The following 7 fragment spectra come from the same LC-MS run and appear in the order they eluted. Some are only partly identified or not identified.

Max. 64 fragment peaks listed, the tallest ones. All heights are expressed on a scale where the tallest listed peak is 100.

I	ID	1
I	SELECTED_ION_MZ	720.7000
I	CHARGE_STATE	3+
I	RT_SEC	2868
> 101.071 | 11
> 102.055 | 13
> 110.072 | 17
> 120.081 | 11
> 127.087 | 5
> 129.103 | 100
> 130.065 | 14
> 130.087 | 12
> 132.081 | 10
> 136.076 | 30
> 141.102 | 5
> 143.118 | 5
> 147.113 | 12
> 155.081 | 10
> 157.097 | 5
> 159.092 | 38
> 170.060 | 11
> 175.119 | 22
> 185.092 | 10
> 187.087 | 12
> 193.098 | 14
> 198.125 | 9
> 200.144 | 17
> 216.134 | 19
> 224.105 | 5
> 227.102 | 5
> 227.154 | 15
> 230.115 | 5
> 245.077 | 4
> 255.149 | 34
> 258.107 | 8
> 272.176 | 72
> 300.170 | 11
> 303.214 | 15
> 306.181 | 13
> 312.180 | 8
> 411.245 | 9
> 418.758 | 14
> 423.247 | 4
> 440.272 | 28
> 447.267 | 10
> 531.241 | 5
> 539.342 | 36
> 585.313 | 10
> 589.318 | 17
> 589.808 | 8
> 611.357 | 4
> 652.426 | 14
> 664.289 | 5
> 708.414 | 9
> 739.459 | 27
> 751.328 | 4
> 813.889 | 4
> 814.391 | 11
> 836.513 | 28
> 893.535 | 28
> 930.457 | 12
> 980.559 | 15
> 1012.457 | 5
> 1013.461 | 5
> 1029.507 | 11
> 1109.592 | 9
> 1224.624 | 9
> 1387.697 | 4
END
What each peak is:
* 147.11 = y1
* 303.21 = y2
* 440.27 = y3
* 539.34 = y4
* 652.43 = y5
* 739.46 = y6
* 836.51 = y7
* 418.76 = y7(2+)
* 893.54 = y8
* 447.27 = y8(2+)
* 980.56 = y9
* 1109.59 = y10
* 1224.62 = y11
* 1387.70 = y12
* 930.46 = y16(2+)
* 300.17 = b2
* 129.10 = y1-H2O
* 130.09 = y1-NH3
* 423.25 = y3-NH3
* 813.89 = y14-H2O(2+)
* 814.39 = y14-NH3(2+)
* 272.18 = a2
* 127.09 = internal-GP-CO
* 155.08 = internal-GP
* 157.10 = internal-PS-CO
* 185.09 = internal-PS
* 198.13 = internal-SK-H2O
* 216.13 = internal-SK
* 230.12 = internal-QE-CO
* 245.08 = internal-DE
* 258.11 = internal-QE
* 101.07 = imm Q
* 102.06 = imm E
* 110.07 = imm H
* 136.08 = imm Y
* 159.09 = imm W
Candidates:
1. WISKQEYDESGPSIVHRK with an M+1 precursor: 90%
Explained intensity: 69%

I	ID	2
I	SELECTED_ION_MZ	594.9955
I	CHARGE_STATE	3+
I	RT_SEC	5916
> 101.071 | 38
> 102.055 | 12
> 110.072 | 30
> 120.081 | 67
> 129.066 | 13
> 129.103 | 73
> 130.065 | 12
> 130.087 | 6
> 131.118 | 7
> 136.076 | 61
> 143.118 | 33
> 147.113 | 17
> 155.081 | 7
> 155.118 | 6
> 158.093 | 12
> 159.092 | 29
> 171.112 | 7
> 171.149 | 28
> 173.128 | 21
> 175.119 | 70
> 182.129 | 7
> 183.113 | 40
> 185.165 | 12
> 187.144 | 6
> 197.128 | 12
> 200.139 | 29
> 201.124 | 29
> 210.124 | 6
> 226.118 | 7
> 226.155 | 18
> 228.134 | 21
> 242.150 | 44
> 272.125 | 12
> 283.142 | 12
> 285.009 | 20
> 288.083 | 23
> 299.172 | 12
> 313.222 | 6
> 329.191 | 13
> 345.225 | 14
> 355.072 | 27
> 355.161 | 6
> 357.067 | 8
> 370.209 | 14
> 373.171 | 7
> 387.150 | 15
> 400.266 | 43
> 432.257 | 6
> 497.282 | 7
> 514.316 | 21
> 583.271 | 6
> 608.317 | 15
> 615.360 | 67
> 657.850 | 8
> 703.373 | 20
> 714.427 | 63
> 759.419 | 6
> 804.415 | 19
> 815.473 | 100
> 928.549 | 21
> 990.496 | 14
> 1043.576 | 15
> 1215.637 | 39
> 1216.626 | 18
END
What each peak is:
* 175.12 = y1
* 400.27 = y3
* 514.32 = y4
* 615.36 = y5
* 714.43 = y6
* 815.47 = y7
* 928.55 = y8
* 1043.58 = y9
* 1215.64 = y11
* 608.32 = y11(2+)
* 657.85 = y12(2+)
* 228.13 = b2
* 158.09 = y1-NH3
* 497.28 = y4-NH3
* 299.17 = y5-H2O(2+)
* 210.12 = b2-H2O
* 200.14 = a2
* 272.13 = internal-VGD
* 288.08 = internal-GDD
* 387.15 = internal-VGDD
* 101.07 = imm Q
Candidates:
1. NIQIVGDDLTVTNPKR: 99%
Explained intensity: 44%

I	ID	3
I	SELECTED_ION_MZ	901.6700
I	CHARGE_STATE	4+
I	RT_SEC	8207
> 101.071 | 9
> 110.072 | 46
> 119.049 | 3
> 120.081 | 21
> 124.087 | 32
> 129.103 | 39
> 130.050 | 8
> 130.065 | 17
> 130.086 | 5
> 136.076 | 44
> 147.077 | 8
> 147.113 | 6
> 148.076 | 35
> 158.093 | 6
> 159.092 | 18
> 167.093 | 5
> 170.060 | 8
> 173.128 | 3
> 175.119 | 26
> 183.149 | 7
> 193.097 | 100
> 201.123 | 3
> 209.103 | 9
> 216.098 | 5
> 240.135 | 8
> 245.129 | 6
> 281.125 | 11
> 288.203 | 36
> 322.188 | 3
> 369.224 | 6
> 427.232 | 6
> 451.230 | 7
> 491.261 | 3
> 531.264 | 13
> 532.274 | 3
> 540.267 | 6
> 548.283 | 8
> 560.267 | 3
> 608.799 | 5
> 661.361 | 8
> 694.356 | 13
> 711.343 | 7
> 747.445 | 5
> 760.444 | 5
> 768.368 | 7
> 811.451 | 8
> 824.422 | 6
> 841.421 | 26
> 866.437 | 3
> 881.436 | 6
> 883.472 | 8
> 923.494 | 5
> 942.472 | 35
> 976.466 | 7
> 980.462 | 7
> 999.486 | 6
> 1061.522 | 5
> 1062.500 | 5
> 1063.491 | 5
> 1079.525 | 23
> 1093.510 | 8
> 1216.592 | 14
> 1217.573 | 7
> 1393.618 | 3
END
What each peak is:
* 175.12 = y1
* 288.20 = y2
* 694.36 = y5
* 841.42 = y6
* 942.47 = y7
* 1079.53 = y8
* 540.27 = y8(2+)
* 1216.59 = y9
* 608.80 = y9(2+)
* 1217.57 = y18(2+)
* 158.09 = y1-NH3
* 1061.52 = y8-H2O
* 1062.50 = y8-NH3
* 531.26 = y8-H2O(2+)
* 216.10 = internal-TN
* 110.07 = imm H
* 120.08 = imm F
* 136.08 = imm Y
* 159.09 = imm W
Candidates:
1. KYPMEHGIITNWDDMEKIWHHTFYNELR: 90%
Explained intensity: 43%

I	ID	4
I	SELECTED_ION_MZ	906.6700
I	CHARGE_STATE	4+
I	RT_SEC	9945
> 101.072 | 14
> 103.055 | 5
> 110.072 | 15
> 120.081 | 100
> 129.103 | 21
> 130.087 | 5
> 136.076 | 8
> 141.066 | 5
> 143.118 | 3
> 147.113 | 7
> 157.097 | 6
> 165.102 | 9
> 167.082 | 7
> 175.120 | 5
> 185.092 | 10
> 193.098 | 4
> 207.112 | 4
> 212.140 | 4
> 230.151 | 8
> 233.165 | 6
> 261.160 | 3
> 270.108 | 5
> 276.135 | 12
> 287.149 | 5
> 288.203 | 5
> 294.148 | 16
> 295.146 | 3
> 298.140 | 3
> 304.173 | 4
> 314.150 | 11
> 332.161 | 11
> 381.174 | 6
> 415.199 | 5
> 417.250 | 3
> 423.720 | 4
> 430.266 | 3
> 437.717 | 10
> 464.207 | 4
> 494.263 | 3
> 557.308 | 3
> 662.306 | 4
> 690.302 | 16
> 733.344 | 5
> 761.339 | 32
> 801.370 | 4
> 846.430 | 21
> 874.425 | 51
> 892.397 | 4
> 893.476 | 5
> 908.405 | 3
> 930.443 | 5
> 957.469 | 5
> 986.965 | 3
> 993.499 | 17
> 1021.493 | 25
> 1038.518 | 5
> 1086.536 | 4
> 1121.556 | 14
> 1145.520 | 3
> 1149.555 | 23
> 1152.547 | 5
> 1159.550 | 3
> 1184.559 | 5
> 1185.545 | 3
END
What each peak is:
* 147.11 = y1
* 294.15 = y2
* 494.26 = y4
* 957.47 = y8
* 304.17 = b2
* 464.21 = b3
* 690.30 = b5
* 761.34 = b6
* 381.17 = b6(2+)
* 874.43 = b7
* 437.72 = b7(2+)
* 1021.49 = b8
* 1149.56 = b9
* 129.10 = y1-H2O
* 130.09 = y1-NH3
* 230.15 = y2-CH4SO
* 430.27 = y4-CH4SO
* 893.48 = y8-CH4SO
* 287.15 = b2-NH3
* 662.31 = a5
* 733.34 = a6
* 846.43 = a7
* 993.50 = a8
* 1121.56 = a9
* 233.17 = internal-LF-CO
* 261.16 = internal-LF
* 276.14 = internal-FQ
* 298.14 = internal-PEA
* 101.07 = imm Q
* 110.07 = imm H
* 120.08 = imm F
Candidates:
1. FRC(+57.02)PEALFQPC(+57.02)FLGMESC(+57.02)GIHETTFNSIM(+15.99)K: 90%
Explained intensity: 73%

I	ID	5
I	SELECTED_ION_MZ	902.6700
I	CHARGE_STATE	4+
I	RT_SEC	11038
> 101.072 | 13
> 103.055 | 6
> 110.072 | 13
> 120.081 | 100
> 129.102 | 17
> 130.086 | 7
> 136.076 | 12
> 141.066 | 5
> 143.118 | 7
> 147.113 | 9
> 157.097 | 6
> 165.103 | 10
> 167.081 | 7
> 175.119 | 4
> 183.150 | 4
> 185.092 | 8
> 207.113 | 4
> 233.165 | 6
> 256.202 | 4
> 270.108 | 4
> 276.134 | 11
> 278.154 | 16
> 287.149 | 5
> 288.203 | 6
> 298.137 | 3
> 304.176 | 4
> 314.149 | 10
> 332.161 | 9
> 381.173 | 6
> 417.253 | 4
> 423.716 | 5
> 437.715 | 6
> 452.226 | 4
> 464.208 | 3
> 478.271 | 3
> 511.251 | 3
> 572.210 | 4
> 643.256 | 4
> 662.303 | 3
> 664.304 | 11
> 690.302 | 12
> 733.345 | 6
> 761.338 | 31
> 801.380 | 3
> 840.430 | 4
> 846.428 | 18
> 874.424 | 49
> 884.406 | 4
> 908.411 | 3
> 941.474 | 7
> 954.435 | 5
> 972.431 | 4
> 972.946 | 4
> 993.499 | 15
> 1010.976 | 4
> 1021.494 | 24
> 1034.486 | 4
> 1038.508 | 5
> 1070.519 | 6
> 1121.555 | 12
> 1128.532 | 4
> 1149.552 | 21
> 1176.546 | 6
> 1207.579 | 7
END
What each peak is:
* 147.11 = y1
* 278.15 = y2
* 478.27 = y4
* 840.43 = y7
* 941.47 = y8
* 1070.52 = y9
* 1207.58 = y10
* 304.18 = b2
* 464.21 = b3
* 690.30 = b5
* 761.34 = b6
* 381.17 = b6(2+)
* 874.42 = b7
* 437.72 = b7(2+)
* 1021.49 = b8
* 511.25 = b8(2+)
* 1149.55 = b9
* 129.10 = y1-H2O
* 130.09 = y1-NH3
* 287.15 = b2-NH3
* 733.35 = a6
* 846.43 = a7
* 993.50 = a8
* 1121.56 = a9
* 276.13 = internal-FQ
* 298.14 = internal-PEA
* 101.07 = imm Q
* 110.07 = imm H
* 120.08 = imm F
Candidates:
1. FRC(+57.02)PEALFQPC(+57.02)FLGMESC(+57.02)GIHETTFNSIMK: 90%
Explained intensity: 69%

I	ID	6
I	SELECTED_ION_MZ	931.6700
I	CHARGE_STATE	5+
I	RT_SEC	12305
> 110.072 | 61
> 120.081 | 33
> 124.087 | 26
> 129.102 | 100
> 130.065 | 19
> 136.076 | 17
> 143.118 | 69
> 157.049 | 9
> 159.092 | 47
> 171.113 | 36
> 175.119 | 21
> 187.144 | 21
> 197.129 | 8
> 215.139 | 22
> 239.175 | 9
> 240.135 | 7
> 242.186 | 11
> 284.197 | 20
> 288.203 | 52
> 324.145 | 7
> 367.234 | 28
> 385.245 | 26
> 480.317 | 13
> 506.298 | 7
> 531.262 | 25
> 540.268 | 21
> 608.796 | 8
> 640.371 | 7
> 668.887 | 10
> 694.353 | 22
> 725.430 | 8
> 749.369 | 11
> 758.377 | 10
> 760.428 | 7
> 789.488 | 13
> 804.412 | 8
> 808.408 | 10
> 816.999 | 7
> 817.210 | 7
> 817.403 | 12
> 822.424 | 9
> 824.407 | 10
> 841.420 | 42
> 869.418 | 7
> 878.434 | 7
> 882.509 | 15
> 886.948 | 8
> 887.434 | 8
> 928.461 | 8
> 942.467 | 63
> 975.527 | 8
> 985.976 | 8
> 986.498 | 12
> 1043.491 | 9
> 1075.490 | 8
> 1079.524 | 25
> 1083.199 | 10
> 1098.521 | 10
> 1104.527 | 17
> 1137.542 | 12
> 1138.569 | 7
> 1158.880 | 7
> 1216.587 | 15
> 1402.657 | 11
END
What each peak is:
* 175.12 = y1
* 288.20 = y2
* 694.35 = y5
* 841.42 = y6
* 942.47 = y7
* 1079.52 = y8
* 540.27 = y8(2+)
* 1216.59 = y9
* 608.80 = y9(2+)
* 1402.66 = y10
* 758.38 = y11(2+)
* 822.42 = y12(2+)
* 886.95 = y13(2+)
* 531.26 = y8-H2O(2+)
* 749.37 = y11-H2O(2+)
* 878.43 = y13-NH3(2+)
* 143.12 = internal-GI-CO
* 171.11 = internal-GI
* 187.14 = internal-LT-CO
* 197.13 = internal-LT-H2O
* 215.14 = internal-LT
* 242.19 = internal-LK
* 284.20 = internal-GIL
* 324.15 = internal-WH
* 385.25 = internal-GILT
* 506.30 = internal-TLKY
* 110.07 = imm H
* 120.08 = imm F
* 136.08 = imm Y
* 159.09 = imm W
Candidates:
1. AQSKRGILTLKYPIEHGIITNWDDMEKIWHHTFYNELR with an M+1 precursor: 40%
2. AQ(+0.98)SKRGILTLKYPIEHGIITNWDDMEKIWHHTFYNELR: 25%
3. AQSKRGILTLKYPIEHGIITN(+0.98)WDDMEKIWHHTFYNELR: 25%

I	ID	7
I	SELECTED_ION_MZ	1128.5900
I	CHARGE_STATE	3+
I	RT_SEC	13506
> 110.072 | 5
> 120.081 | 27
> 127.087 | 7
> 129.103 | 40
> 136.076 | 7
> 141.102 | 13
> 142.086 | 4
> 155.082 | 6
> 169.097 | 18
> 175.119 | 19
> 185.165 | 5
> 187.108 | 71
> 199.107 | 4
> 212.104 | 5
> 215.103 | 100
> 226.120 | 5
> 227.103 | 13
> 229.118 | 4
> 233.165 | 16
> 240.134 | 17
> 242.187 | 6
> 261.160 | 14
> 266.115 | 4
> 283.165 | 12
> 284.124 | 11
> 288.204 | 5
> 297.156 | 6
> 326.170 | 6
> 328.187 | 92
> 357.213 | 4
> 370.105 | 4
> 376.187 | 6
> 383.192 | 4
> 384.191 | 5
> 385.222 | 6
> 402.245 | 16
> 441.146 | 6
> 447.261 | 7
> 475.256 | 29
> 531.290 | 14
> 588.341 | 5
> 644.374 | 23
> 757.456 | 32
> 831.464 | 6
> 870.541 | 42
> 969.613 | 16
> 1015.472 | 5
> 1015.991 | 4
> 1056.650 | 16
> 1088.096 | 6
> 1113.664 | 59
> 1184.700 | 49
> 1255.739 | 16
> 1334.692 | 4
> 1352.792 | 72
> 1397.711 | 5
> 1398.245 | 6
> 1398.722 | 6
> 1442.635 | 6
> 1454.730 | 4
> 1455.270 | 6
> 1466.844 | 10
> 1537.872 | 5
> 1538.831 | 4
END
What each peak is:
* 175.12 = y1
* 288.20 = y2
* 402.25 = y3
* 531.29 = y4
* 644.37 = y5
* 757.46 = y6
* 870.54 = y7
* 969.61 = y8
* 1056.65 = y9
* 1113.66 = y10
* 1184.70 = y11
* 1255.74 = y12
* 1352.79 = y13
* 1466.84 = y14
* 1537.87 = y15
* 385.22 = y3-NH3
* 185.17 = a2
* 127.09 = internal-GP-CO
* 141.10 = internal-PA-CO
* 155.08 = internal-GP
* 169.10 = internal-PA
* 187.11 = internal-SV
* 199.11 = internal-PE-CO
* 212.10 = internal-NP
* 227.10 = internal-PE
* 229.12 = internal-EV
* 233.17 = internal-LF-CO
* 240.13 = internal-PAA
* 242.19 = internal-LK
* 261.16 = internal-LF
* 266.12 = internal-GPE-H2O
* 284.12 = internal-GPE
* 297.16 = internal-PAAG
* 326.17 = internal-PEV
* 357.21 = internal-LKD
* 383.19 = internal-VGPE
* 384.19 = internal-PAAGS
* 120.08 = imm F
Candidates:
1. VLFLKDC(+57.02)VGPEVEKAC(+57.02)ANPAAGSVILLENLR with an M+1 precursor: 85%
2. VLFLKDC(+57.02)VGPEVEKAC(+57.02)AN(+0.98)PAAGSVILLENLR: 5%
Explained intensity: 63%

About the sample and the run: The biological source of the sample is Homo sapiens. The sample: material: peripheral blood mononuclear cells; treatment: untreated control; extract: cytoplasmic proteins; method: LC-MS/MS, Q Exactive. Peptides were fragmented with HCD.